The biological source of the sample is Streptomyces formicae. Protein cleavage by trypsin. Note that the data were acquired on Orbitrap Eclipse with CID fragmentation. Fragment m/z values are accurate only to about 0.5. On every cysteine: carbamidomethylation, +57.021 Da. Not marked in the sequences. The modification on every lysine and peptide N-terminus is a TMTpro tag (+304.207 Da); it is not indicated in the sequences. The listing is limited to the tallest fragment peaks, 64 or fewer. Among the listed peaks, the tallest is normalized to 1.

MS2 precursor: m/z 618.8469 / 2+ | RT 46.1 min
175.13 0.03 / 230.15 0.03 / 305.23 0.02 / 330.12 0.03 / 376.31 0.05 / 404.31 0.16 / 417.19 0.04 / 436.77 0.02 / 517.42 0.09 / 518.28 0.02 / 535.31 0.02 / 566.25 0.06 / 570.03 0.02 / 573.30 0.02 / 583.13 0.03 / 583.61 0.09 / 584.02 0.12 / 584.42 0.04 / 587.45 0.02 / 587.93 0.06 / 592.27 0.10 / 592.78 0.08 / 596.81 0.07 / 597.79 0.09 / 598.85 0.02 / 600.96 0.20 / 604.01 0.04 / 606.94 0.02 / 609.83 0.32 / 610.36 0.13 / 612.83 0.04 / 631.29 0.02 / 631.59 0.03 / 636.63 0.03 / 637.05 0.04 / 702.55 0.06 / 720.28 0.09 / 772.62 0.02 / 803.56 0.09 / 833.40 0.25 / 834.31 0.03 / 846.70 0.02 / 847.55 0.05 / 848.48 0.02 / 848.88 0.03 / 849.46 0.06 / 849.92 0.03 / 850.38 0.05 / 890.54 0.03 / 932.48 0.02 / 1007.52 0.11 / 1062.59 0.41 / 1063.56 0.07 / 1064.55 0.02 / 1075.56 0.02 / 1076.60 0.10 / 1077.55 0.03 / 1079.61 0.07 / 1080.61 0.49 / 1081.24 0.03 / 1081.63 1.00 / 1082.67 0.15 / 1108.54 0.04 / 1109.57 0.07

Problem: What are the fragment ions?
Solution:
  175.13 y1
  535.31 y5
  720.28 y7
  833.40 y8
  404.31 b1
  517.42 b2
  631.29 b3
  702.55 b4
  803.56 b5
  890.54 b6
  1062.59 b8
  330.12 y3-NH3
  376.31 a1
  609.83 parent-H2O(2+)
  834.31 y8 13C
  1063.56 b8 13C

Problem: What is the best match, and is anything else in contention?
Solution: VINATSGDR (firm)

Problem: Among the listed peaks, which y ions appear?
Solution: y1, y5, y7 and y8.

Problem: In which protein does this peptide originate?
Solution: Forsythia cell detaching factor protein (KY5_6874c, A0A291QJY9), residues 307 to 315.

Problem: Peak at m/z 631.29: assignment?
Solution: m/z 631.29 = b3; the first 3 residues (VIN), charge 1+.

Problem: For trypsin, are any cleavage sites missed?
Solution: There are none.